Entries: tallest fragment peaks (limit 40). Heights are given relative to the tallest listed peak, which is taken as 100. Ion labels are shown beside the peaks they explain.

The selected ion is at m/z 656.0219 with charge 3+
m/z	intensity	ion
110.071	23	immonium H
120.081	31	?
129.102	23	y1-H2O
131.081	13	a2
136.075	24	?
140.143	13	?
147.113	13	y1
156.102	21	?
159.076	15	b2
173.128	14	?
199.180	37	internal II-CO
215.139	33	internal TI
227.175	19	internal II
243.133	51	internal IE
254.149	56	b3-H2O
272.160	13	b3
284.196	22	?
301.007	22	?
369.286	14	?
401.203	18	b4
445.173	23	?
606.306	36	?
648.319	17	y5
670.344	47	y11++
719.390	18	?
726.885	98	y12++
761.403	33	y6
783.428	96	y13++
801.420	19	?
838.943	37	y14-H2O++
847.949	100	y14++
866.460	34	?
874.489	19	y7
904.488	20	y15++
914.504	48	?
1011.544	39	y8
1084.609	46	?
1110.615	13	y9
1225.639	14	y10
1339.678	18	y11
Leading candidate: GTIEIINDVHILK(lac)EGDK, 0.75

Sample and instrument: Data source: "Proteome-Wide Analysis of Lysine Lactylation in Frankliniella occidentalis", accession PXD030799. The sample was prepared from Frankliniella sp. BIOUG14947-G11. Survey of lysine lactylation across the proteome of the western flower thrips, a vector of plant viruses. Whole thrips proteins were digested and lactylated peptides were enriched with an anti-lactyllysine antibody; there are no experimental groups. Sample details: material: whole insect; extract: anti-lactyllysine immunoaffinity enrichment. The peptides result from digestion with trypsin. The peptide ions were fragmented by HCD; the mass spectrometer was Q Exactive HF.